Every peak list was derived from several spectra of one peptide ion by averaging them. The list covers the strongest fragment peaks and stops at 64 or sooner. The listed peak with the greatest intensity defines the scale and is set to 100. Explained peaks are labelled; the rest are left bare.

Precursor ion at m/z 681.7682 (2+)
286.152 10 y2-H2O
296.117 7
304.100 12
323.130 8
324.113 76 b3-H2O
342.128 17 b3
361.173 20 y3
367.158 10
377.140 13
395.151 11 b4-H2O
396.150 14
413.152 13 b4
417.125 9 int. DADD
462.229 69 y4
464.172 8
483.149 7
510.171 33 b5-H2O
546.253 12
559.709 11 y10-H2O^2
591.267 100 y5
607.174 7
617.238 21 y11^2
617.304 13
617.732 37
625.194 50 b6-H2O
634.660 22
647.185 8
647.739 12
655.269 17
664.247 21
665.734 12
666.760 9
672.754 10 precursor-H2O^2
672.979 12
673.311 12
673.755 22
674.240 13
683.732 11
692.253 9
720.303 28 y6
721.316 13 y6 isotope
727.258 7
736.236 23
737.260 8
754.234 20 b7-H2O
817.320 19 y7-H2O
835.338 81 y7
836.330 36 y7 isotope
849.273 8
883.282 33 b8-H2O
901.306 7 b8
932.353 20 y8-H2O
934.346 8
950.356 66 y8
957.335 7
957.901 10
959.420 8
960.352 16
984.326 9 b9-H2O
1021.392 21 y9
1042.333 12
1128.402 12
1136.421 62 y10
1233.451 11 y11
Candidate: EPDADDEETGER, probability 0.99
Mods: none
Bond coverage: 9 of 11
Stretches of unproven order: G10-R12

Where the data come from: The sample was obtained from Zea mays. Fragmentation: CID.